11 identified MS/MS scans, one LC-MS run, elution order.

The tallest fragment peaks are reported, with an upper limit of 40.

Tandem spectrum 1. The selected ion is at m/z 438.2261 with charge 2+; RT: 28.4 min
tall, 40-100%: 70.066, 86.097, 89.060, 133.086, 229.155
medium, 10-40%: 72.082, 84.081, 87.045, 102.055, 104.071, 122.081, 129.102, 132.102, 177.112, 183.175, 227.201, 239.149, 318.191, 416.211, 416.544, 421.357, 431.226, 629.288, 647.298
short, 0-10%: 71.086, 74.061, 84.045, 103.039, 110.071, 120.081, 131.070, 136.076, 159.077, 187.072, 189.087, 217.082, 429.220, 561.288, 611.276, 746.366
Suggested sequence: SEKGASSPL 85%; or STQKDSPL 5%
Different peptides fit this precursor.
Fragment annotation for the leading candidate: 132.102 y1 | 229.155 y2 | 217.082 b2 | 647.298 b7 | 629.288 b7-H2O | 189.087 a2 | 429.220 p-H2O++ | 70.066 Imm-P | 84.045 Imm-E-H2O | 84.081 Imm-K-NH3 | 86.097 Imm-L/I | 102.055 Imm-E

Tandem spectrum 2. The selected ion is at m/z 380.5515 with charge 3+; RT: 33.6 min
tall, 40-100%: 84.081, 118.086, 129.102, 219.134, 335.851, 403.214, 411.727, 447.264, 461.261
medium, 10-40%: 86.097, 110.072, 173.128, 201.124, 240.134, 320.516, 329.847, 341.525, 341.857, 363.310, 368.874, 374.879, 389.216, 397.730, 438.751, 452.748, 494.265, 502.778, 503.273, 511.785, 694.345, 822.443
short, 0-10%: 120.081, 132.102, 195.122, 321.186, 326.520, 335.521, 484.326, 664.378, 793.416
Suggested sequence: KEKGLEHVTV 90%
Fragment annotation: 118.086 y1 | 219.134 y2 | 822.443 b7 | 411.727 b7++ | 461.261 b8++ | 511.785 b9++ | 201.124 y2-H2O | 240.134 b2-H2O | 403.214 b7-NH3++ | 452.748 b8-NH3++ | 502.778 b9-H2O++ | 503.273 b9-NH3++ | 374.879 p-NH3+++ | 84.081 Imm-K-NH3 | 86.097 Imm-L/I | 110.072 Imm-H

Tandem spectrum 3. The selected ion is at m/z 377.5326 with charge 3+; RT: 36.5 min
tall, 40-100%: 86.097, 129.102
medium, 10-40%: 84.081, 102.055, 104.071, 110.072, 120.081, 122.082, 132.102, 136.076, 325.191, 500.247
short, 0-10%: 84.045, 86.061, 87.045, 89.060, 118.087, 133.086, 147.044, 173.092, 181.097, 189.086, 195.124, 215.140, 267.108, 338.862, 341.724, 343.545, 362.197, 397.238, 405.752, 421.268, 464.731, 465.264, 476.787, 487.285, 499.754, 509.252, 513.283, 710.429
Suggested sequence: HEKEEFKAL 90%
Fragment annotation: 132.102 y1 | 267.108 b2 | 464.731 b7++ | 500.247 b8++ | 84.045 Imm-E-H2O | 84.081 Imm-K-NH3 | 86.097 Imm-L/I | 102.055 Imm-E | 110.072 Imm-H | 120.081 Imm-F

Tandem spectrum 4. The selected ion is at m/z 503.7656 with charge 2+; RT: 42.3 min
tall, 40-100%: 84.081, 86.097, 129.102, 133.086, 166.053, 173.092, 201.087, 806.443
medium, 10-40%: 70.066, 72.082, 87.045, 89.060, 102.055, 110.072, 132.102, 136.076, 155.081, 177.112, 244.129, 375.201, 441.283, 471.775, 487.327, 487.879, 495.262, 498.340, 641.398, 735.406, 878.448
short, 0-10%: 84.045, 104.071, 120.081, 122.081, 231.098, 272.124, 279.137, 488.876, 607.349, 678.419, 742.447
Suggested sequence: AEAGAKISIM[+15.9949] 99%
Fragment annotation: 166.053 y1 | 279.137 y2 | 607.349 y5 | 735.406 y7 | 806.443 y8 | 201.087 b2 | 272.124 b3 | 742.447 y8-CH4SO | 173.092 a2 | 244.129 a3 | 84.045 Imm-E-H2O | 84.081 Imm-K-NH3 | 86.097 Imm-L/I | 102.055 Imm-E

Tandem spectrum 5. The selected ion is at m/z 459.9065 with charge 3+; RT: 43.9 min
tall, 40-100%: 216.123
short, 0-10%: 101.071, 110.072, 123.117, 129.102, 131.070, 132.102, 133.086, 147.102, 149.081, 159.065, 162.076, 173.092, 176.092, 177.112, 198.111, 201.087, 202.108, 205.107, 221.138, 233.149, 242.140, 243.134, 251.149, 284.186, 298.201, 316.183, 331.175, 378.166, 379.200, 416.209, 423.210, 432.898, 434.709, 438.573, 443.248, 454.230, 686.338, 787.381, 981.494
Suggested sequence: REHM[+15.9949]GQLLHQL 90%
Fragment annotation: 132.102 y1 | 423.210 b3 | 378.166 b6++ | 434.709 b7++ | 981.494 b8 | 243.134 y2-NH3 | 438.573 p-CH4SO+++ | 454.230 p-NH3+++ | 101.071 Imm-Q | 110.072 Imm-H

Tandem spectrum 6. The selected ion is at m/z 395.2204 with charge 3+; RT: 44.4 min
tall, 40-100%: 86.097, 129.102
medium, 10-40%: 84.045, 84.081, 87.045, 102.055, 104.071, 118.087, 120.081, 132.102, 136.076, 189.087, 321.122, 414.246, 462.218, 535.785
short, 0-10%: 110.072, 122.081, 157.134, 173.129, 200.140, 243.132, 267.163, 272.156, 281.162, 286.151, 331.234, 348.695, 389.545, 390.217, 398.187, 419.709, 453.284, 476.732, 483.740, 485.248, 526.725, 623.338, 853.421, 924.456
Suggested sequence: REKFYEAKL 99%
Fragment annotation: 132.102 y1 | 331.234 y3 | 623.338 y5 | 286.151 b2 | 414.246 b3 | 281.162 b4++ | 853.421 b6 | 924.456 b7 | 272.156 b4-H2O++ | 389.545 p-NH3+++ | 200.140 internal-AK | 84.045 Imm-E-H2O | 84.081 Imm-K-NH3 | 86.097 Imm-L/I | 102.055 Imm-E | 120.081 Imm-F | 136.076 Imm-Y

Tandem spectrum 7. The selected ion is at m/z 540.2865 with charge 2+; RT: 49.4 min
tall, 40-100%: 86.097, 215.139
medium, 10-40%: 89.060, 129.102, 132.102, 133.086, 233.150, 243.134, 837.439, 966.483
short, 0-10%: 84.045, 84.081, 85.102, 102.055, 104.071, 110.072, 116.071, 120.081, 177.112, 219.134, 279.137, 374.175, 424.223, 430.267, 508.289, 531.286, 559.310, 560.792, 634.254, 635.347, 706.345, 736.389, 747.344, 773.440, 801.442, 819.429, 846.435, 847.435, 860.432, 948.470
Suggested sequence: IETTKVEM[+15.9949]L 99%
Fragment annotation: 132.102 y1 | 279.137 y2 | 635.347 y5 | 736.389 y6 | 837.439 y7 | 966.483 y8 | 243.134 b2 | 801.442 b7 | 948.470 b8 | 819.429 y7-H2O | 215.139 a2 | 773.440 a7 | 508.289 p-CH4SO++ | 531.286 p-H2O++ | 430.267 internal-TTKV | 84.045 Imm-E-H2O | 84.081 Imm-K-NH3 | 86.097 Imm-L/I | 102.055 Imm-E

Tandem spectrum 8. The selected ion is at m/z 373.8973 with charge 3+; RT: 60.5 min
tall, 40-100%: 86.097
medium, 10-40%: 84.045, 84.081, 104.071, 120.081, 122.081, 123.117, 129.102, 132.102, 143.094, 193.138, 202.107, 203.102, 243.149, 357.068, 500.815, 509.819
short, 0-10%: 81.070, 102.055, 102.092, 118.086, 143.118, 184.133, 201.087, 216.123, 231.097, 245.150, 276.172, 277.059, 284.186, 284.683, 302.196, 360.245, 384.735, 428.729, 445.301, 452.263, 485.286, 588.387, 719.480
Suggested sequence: TEAVFKKALL 90%
Fragment annotation: 132.102 y1 | 719.480 y6 | 360.245 y6++ | 445.301 y8++ | 509.819 y9++ | 231.097 b2 | 500.815 y9-H2O++ | 203.102 a2 | 84.045 Imm-E-H2O | 84.081 Imm-K-NH3 | 86.097 Imm-L/I | 102.055 Imm-E | 120.081 Imm-F

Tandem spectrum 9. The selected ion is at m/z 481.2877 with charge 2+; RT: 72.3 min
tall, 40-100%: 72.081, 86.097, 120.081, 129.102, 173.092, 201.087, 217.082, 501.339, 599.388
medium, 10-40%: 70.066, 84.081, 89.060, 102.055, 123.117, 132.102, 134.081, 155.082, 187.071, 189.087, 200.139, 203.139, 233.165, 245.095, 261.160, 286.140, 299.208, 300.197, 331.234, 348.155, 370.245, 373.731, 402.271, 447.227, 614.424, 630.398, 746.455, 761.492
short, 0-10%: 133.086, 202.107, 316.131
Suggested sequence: AEFIVAKAI 99%
Fragment annotation: 132.102 y1 | 203.139 y2 | 331.234 y3 | 402.271 y4 | 501.339 y5 | 614.424 y6 | 761.492 y7 | 201.087 b2 | 348.155 b3 | 173.092 a2 | 200.139 internal-AK | 233.165 internal-FI-CO | 261.160 internal-FI | 299.208 internal-VAK | 370.245 internal-VAKA | 72.081 Imm-V | 84.081 Imm-K-NH3 | 86.097 Imm-L/I | 102.055 Imm-E | 120.081 Imm-F

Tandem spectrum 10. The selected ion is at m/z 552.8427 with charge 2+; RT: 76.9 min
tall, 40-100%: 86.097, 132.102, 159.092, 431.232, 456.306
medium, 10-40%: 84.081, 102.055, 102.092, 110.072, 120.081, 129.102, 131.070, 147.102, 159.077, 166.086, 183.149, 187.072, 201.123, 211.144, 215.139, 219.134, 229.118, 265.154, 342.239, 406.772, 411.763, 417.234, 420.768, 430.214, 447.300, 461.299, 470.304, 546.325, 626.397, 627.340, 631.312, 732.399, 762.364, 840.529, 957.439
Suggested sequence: REIKVTLVF 90%
Fragment annotation: 166.086 y1 | 265.154 y2 | 626.397 b5 | 840.529 b7 | 420.768 b7++ | 470.304 b8++ | 411.763 b7-H2O++ | 461.299 b8-H2O++ | 84.081 Imm-K-NH3 | 86.097 Imm-L/I | 102.055 Imm-E | 120.081 Imm-F

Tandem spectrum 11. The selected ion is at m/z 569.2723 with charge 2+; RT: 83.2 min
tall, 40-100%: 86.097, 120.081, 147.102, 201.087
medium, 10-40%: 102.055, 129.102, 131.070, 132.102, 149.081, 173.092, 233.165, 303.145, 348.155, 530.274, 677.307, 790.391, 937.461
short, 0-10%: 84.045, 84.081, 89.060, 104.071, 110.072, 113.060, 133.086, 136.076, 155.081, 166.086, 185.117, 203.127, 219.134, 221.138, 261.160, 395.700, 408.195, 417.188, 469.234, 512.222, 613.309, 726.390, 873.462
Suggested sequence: AEFIM[+15.9949]LNHF 99%
Fragment annotation: 166.086 y1 | 303.145 y2 | 417.188 y3 | 530.274 y4 | 677.307 y5 | 790.391 y6 | 395.700 y6++ | 937.461 y7 | 469.234 y7++ | 201.087 b2 | 348.155 b3 | 613.309 y5-CH4SO | 726.390 y6-CH4SO | 873.462 y7-CH4SO | 173.092 a2 | 233.165 internal-FI-CO | 261.160 internal-FI | 408.195 internal-FIM[+15.9949] | 84.045 Imm-E-H2O | 86.097 Imm-L/I | 102.055 Imm-E | 110.072 Imm-H | 120.081 Imm-F

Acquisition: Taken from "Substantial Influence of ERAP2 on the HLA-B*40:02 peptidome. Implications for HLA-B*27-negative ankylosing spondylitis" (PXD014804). Sample origin: Homo sapiens. The study asks how the aminopeptidase ERAP2 shapes the peptide repertoire presented by HLA-B*40:02, an MHC class I allele linked to ankylosing spondylitis. HLA-B*40:02-bound peptides from wild-type and CRISPR ERAP2-knockout C1R-B*40:02 transfectant cells were compared by label-free quantitative LC-MS/MS, with three independent preparations per cell line. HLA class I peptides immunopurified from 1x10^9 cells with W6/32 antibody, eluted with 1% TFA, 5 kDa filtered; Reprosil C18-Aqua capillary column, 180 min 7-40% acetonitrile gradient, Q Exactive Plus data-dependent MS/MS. Conditions of this sample: strain: HMy2.C1R transfected with HLA-B*40:02; material: B lymphoblastoid cells; extract: HLA class I-bound peptides (W6/32 immunoaffinity, acid elution). The analysis was done without digesting the sample with a protease. Ions fragmented via HCD.